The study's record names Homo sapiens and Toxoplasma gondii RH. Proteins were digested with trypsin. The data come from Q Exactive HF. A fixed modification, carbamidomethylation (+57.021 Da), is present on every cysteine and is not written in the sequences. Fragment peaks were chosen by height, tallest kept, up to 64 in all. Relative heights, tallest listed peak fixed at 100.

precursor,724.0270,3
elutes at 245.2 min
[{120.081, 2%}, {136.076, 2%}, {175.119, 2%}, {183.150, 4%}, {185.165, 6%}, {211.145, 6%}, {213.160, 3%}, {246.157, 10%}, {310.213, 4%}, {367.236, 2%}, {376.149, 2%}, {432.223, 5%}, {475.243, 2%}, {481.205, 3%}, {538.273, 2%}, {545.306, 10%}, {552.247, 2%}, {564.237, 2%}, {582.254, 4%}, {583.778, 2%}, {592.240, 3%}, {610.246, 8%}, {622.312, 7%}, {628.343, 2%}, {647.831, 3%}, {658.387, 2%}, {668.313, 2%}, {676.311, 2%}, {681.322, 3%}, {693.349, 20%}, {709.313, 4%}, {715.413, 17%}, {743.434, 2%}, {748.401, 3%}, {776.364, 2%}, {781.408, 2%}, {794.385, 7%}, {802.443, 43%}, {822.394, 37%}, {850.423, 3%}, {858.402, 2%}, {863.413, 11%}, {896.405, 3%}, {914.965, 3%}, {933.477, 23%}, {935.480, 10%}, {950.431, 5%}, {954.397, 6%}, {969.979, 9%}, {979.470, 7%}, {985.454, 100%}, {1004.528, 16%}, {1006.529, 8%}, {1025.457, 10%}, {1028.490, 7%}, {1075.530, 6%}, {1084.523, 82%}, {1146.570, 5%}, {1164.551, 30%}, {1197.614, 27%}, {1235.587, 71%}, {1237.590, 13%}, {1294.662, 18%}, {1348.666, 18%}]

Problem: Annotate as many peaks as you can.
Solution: 175.119 (y1) | 185.165 (a2) | 213.160 (b2) | 246.157 (y2) | 432.223 (y4) | 481.205 (int. IDDH) | 545.306 (y5) | 583.778 (b10++) | 658.387 (y6) | 715.413 (y7) | 802.443 (y8) | 822.394 (b7) | 858.402 (y16++) | 933.477 (y9) | 935.480 (b8) | 979.470 (y18++) | 1004.528 (y10) | 1006.529 (b9) | 1164.551 (y11) | 1235.587 (y12) | 1237.590 (b11) | 1348.666 (y13)

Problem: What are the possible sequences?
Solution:
  IVEIDDHIACAMSGLIADAR | 99%